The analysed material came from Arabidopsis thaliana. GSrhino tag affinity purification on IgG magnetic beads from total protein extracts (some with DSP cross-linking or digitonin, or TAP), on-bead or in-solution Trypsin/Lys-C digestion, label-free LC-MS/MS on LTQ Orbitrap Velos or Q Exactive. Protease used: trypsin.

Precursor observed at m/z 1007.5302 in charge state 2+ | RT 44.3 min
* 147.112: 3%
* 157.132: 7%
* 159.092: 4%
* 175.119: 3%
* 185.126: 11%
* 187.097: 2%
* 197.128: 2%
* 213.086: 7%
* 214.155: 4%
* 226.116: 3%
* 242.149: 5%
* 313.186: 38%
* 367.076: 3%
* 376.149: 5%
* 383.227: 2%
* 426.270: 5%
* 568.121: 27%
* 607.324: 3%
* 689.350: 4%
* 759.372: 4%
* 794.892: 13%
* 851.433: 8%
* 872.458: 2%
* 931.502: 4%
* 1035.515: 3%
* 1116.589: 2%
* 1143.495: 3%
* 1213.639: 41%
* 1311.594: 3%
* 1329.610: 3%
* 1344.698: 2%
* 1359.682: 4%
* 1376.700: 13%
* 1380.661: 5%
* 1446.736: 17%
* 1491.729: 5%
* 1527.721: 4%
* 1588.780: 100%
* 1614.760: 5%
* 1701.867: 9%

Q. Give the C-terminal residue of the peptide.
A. Lysine (K).

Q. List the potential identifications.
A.
#1 ALQLPDYPNANELESVLK (near certain, 99%)

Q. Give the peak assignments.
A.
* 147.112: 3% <y1>
* 157.132: 7% <a2>
* 159.092: 4% <?>
* 175.119: 3% <?>
* 185.126: 11% <b2>
* 187.097: 2% <?>
* 197.128: 2% <?>
* 213.086: 7% <int(PD)>
* 214.155: 4% <int(LQ-CO)>
* 226.116: 3% <?>
* 242.149: 5% <int(LQ)>
* 313.186: 38% <b3>
* 367.076: 3% <?>
* 376.149: 5% <int(PDY)>
* 383.227: 2% <?>
* 426.270: 5% <b4>
* 568.121: 27% <?>
* 607.324: 3% <y11++>
* 689.350: 4% <?>
* 759.372: 4% <?>
* 794.892: 13% <y14++>
* 851.433: 8% <y15++>
* 872.458: 2% <?>
* 931.502: 4% <y8>
* 1035.515: 3% <?>
* 1116.589: 2% <y10>
* 1143.495: 3% <?>
* 1213.639: 41% <y11>
* 1311.594: 3% <?>
* 1329.610: 3% <?>
* 1344.698: 2% <?>
* 1359.682: 4% <y12-NH3>
* 1376.700: 13% <y12>
* 1380.661: 5% <?>
* 1446.736: 17% <?>
* 1491.729: 5% <y13>
* 1527.721: 4% <?>
* 1588.780: 100% <y14>
* 1614.760: 5% <?>
* 1701.867: 9% <y15>

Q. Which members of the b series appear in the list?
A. b2, b3 and b4.

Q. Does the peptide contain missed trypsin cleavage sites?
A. Count: 0.

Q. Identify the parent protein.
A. Phospho-2-dehydro-3-deoxyheptonate aldolase 1, chloroplastic (DHS1, P29976), residues 85 to 102 (not unique: other genes encoding it, 2).